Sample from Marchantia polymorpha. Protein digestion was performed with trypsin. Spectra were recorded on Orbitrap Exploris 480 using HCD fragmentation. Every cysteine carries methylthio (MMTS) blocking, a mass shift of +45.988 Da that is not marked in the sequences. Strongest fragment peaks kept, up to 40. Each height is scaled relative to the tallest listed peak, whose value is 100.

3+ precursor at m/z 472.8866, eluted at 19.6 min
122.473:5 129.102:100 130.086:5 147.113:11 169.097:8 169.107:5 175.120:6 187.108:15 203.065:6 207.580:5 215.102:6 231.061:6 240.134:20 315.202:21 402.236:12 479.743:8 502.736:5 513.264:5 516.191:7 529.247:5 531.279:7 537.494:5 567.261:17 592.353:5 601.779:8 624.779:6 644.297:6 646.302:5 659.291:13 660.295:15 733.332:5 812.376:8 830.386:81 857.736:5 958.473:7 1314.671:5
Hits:
1) VDDEKPSDESPAK | 99%
PTMs: none
Elemental formula: C58H93N15O26
Calculated monoisotopic mass: 1415.6416 Da
Intensity explained: 75%
Bond coverage: 10 of 12
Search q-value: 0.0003
Residues the ladder does not order: D3-E4, P11-A12
Peaks accounted for: 147.113 (y1), 315.202 (y3), 402.236 (y4), 531.279 (y5), 646.302 (y6), 733.332 (y7), 830.386 (y8), 958.473 (y9), 479.743 (y9^2), 601.779 (y11^2), 659.291 (y12^2), 215.102 (b2), 129.102 (y1-18), 130.086 (y1-17), 513.264 (y5-18), 812.376 (y8-18), 187.108 (a2), 169.097 (int. PA), 203.065 (int. SD), 231.061 (int. DD), 516.191 (int. PSDES)